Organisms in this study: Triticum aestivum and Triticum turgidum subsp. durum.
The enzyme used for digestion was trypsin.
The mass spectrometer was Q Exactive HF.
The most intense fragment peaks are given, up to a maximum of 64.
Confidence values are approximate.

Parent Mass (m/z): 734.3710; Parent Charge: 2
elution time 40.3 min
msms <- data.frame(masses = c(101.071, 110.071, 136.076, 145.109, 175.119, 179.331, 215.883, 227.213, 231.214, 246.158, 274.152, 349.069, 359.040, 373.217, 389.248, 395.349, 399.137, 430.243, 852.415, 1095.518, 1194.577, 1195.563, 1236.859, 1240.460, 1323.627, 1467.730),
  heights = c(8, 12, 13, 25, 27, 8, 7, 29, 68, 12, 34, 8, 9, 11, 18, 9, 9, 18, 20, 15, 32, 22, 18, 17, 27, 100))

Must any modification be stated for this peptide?
Yes, as follows: an iTRAQ 4-plex tag on the N-terminus.

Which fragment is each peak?
- 136.076: immonium Y
- 145.109: whole tag
- 175.119: y(1)
- 246.158: a(1)
- 274.152: b(1)
- 373.217: b(2)
- 389.248: y(3)
- 430.243: b(3)
- 852.415: y(7)
- 1095.518: y(9)
- 1194.577: y(10)
- 1467.730: p

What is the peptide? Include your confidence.
1. [+144.1021]-EVGWNYADTIR - 99%

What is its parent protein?
60S ribosomal protein L13a (TRITD_5Av1G205050, A0A9R0TXW5, Triticum turgidum), residues 149 to 159 (not unique: other genes encoding it, 1).

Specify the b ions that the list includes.
b1, b2 and b3.

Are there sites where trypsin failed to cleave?
Missed cleavages: none.

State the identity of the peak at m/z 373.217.
m/z 373.217 represents b(2), namely the first 2 residues (EV), charge 1+.